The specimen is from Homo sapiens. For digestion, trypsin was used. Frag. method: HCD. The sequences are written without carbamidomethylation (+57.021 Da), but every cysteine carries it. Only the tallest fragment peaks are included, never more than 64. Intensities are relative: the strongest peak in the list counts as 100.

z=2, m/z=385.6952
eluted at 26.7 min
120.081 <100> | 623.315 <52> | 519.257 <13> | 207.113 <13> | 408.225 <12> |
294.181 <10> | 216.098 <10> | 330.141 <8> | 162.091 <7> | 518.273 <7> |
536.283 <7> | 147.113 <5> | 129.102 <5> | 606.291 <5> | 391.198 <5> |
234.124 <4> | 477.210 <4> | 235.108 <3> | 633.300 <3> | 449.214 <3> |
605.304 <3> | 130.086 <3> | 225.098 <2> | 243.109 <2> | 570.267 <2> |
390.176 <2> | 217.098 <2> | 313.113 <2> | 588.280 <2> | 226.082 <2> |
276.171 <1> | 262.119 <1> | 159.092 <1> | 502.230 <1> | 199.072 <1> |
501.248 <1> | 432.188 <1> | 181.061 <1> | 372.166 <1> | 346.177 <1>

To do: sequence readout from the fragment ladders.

The precursor m/z of 385.6952 at charge 2+ translates to a neutral mass of 769.376 Da.

y series | from C-terminus | start H2O + H+ (19.018):
y1 147.113: +128.095 = K
y2 294.181: +147.068 = F
y3 408.225: +114.044 = N
y4 536.283: +128.058 = Q
y5 623.315: +87.032 = S
From the final y ion to the full peptide (MH+): 147.07 = F

b ladder, read from the N-terminal end, beginning with a proton (1.007):
b2 235.108: +234.101 = possibly A + Y, or F + S, or H + P (order not shown)
b4 477.210: +242.102 = possibly N + Q (order not shown)
MH+ less water exceeds the last b ion by 275.16, corresponding to possibly F + K (order not shown)

Match = FSQNFK, mass (calc.) = 769.376 Da.

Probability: 0.99
Fragment matches: 120.08 is imm F | 129.10 is y1-H2O | 130.09 is y1-NH3 | 147.11 is y1 | 207.11 is a2 | 216.10 is int(SQ) | 217.10 is b2-H2O | 234.12 is int(NF-CO) | 235.11 is b2 | 243.11 is int(QN) | 262.12 is int(NF) | 276.17 is y2-H2O | 294.18 is y2 | 330.14 is int(SQN) | 390.18 is int(QNF) | 391.20 is y3-NH3 | 408.23 is y3 | 449.21 is a4 | 477.21 is b4 | 518.27 is y4-H2O | 519.26 is y4-NH3 | 536.28 is y4 | 605.30 is y5-H2O | 606.29 is y5-NH3 | 623.32 is y5